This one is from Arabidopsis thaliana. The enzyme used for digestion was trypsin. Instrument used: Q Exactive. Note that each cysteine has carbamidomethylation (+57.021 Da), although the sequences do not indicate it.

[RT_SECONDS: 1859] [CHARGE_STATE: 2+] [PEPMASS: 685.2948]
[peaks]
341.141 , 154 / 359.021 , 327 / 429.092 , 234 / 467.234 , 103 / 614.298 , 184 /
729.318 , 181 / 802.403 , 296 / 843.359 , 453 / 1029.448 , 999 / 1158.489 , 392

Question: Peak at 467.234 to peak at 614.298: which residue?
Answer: The step is 147.064; phenylalanine (F) has residue mass 147.068 and matches it.

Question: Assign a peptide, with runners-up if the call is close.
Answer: NPEWNDFEYR [99%]

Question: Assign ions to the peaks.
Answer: b3 at 341.141, y3 at 467.234, y4 at 614.298, y5 at 729.318, y6 at 843.359, y7 at 1029.448, y8 at 1158.489

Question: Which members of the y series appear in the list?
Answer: y3, y4, y5, y6, y7 and y8.

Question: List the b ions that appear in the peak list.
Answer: b3.

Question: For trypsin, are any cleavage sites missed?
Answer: No missed cleavages.